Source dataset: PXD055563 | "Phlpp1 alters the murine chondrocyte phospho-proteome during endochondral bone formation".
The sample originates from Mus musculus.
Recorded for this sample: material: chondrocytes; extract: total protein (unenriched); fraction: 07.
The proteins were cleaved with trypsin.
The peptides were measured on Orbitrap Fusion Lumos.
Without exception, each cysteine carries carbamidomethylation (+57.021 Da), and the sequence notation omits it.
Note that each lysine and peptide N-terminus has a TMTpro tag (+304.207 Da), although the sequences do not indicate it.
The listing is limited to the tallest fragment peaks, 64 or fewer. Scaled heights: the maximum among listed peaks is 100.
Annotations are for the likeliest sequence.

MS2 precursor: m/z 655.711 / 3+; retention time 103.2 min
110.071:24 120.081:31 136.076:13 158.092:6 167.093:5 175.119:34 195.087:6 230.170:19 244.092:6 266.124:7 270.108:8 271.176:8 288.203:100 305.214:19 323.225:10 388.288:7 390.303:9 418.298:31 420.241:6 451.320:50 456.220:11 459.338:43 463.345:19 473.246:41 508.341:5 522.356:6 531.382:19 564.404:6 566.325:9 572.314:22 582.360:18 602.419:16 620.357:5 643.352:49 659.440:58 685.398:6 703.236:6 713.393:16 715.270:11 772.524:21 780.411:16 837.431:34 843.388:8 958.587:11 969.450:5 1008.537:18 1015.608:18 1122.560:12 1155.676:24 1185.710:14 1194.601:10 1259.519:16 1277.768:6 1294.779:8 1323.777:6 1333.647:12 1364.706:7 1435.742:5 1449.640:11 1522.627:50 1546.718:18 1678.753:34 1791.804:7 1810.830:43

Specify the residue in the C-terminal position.
Arginine, symbol R.

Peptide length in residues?
Number of residues: 17.

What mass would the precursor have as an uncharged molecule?
The m/z less the proton mass (1.00728), all multiplied by 3, is 1964.111 Da.

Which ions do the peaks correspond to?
[(175.119, "y1"), (473.246, "y4"), (572.314, "y5"), (643.352, "y6"), (780.411, "y7"), (837.431, "y8"), (1122.560, "y11"), (418.298, "b1"), (531.382, "b2"), (602.419, "b3"), (659.440, "b4"), (772.524, "b5"), (958.587, "b7"), (1015.608, "b8"), (1185.710, "b10"), (158.092, "y1-17"), (456.220, "y4-17"), (390.303, "a1"), (244.092, "internal ADG"), (266.124, "internal GHA"), (110.071, "immonium H"), (305.214, "whole tag")]

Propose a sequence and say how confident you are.
LLAGLADGLGHAVPNSR
Est. probability: 0.99
Close rivals: n/a

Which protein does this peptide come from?
Large ribosomal subunit protein mL50 (Mrpl50, Q8VDT9), residues 101 to 117.

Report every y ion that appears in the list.
y1, y4, y5, y6, y7, y8 and y11.